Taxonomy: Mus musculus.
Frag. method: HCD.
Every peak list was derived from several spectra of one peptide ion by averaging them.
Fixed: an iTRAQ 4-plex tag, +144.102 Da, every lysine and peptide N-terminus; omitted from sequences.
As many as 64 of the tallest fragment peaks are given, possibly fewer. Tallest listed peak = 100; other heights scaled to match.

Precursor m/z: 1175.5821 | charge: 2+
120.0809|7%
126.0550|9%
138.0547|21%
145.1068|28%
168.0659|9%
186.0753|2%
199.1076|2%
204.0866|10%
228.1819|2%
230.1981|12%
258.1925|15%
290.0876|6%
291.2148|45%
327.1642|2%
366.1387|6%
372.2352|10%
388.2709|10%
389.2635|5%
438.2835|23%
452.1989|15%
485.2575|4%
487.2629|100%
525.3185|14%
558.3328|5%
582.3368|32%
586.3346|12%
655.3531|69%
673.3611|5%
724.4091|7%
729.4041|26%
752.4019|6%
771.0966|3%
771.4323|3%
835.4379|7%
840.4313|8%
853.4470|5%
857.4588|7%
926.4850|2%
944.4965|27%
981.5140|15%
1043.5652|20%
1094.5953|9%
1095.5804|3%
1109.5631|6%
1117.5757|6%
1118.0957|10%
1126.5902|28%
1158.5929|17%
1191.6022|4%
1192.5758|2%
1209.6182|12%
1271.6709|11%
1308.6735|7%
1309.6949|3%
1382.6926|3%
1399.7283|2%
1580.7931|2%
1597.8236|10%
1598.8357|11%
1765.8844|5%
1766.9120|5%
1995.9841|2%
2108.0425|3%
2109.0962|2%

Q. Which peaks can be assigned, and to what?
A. 291.21 [y1]; 438.28 [y2]; 525.32 [y3]; 582.34 [y4]; 729.40 [y5]; 857.46 [y6]; 944.50 [y7]; 1043.57 [y8]; 1158.59 [y9]; 1271.67 [y10]; 1399.73 [y11]; 1597.82 [y13]; 258.19 [b1]; 372.24 [b3]; 487.26 [b4]; 586.33 [b5]; 1192.58 [b10]; 840.43 [y6-17]; 926.49 [y7-18]; 1382.69 [y11-17]; 1580.79 [y13-17]; 655.35 [b6-98]; 752.40 [b7-98]; 853.45 [b8-98]; 981.51 [b9-98]; 1094.60 [b10-98]; 1209.62 [b11-98]; 1308.67 [b12-98]; 230.20 [a1]; 558.33 [a5]; 1126.59 [prec-98^2]; 199.11 [internal PT]; 327.16 [internal PTQ]; 120.08 [F immonium]; 145.11 [intact tag]; 1095.58 [b10-98 M+1]; 1309.69 [b12-98 M+1]; 1598.84 [y13 M+1]

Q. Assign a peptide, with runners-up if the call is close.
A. LGGDVS[Phospho]PTQIDVSQFGSFK
Match confidence: fairly confident, 95%
Lower-ranked matches: LGGDVSPT[Phospho]QIDVSQFGSFK (doubtful, 5%)

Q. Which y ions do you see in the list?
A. y1, y2, y3, y4, y5, y6, y7, y8, y9, y10, y11 and y13.

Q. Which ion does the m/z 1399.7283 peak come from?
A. The m/z 1399.7283 peak is y11, meaning the last 11 residues (QIDVSQFGSFK), charge 1+.